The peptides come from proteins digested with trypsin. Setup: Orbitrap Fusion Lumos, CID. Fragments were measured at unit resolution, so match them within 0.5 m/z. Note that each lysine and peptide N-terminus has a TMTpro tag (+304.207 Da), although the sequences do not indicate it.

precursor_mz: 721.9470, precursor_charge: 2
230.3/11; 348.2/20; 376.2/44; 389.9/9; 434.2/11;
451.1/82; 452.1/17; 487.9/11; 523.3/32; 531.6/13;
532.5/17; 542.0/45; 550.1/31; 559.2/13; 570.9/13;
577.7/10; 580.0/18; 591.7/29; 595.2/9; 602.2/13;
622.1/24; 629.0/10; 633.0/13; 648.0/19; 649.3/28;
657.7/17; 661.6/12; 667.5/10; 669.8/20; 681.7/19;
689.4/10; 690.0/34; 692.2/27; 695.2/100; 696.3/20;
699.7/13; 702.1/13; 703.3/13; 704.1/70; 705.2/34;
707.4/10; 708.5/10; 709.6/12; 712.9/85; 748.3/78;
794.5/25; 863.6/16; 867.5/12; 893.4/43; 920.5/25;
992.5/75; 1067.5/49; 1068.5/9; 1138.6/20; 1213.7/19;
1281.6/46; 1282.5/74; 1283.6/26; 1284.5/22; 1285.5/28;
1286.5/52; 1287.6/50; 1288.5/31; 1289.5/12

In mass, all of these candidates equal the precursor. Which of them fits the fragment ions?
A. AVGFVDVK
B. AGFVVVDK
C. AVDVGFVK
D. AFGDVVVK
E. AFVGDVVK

D, that is, AFGDVVVK. b and y ions matched to peaks: 7 for A, 6 for B, 7 for C, 14 for D and 11 for E.

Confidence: 99%
What each peak is: 348.2: a(1), 376.2: b(1), 434.2: y(1)-NH3, 451.1: y(1), 452.1: y(1) isotope, 523.3: b(2), 550.1: y(2), 649.3: y(3), 695.2: b(4), 696.3: b(4) isotope, 712.9: prec-H2O++, 748.3: y(4), 893.4: b(6), 920.5: y(6), 992.5: b(7), 1067.5: y(7), 1068.5: y(7) isotope